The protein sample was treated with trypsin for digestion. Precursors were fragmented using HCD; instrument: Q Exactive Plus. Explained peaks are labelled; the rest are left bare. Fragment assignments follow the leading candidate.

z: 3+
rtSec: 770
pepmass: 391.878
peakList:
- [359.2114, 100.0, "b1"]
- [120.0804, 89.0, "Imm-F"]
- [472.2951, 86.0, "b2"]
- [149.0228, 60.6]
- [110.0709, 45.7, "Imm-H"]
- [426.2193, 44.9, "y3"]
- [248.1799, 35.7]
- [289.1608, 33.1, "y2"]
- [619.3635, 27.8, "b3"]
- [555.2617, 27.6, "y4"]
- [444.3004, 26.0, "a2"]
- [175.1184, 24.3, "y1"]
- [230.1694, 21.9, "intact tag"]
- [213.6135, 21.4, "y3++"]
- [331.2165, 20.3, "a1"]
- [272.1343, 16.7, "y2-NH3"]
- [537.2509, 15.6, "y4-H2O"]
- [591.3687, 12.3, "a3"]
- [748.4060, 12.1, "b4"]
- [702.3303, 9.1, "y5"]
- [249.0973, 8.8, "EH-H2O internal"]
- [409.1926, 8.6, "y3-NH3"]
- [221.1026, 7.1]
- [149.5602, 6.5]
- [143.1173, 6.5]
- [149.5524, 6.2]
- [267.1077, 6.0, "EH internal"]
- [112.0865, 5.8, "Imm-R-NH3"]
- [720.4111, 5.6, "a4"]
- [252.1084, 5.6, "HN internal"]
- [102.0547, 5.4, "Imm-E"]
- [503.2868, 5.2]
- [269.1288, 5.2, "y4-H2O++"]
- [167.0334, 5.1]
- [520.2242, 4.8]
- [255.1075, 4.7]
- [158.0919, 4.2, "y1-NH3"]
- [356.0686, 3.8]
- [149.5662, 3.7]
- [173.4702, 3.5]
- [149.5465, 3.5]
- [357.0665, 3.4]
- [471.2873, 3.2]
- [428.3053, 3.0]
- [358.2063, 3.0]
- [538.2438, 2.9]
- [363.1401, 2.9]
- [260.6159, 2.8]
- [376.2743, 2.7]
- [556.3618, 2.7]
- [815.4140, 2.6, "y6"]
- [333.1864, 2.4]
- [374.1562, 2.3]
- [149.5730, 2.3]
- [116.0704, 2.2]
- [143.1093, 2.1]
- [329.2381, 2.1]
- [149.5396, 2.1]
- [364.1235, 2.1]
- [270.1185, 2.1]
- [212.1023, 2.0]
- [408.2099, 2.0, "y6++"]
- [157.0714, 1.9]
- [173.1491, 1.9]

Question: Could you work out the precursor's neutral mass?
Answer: 1172.612 Da [(m/z − 1.00728) × 3].

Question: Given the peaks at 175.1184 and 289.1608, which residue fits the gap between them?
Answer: Peak-to-peak difference 114.0424; matches asparagine (N), residue mass 114.0429.

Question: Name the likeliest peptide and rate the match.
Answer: [TMT6plex]-ELFEHNR (99%)

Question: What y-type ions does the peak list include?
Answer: y1, y2, y3, y4, y5 and y6.

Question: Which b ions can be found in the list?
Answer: b1, b2, b3 and b4.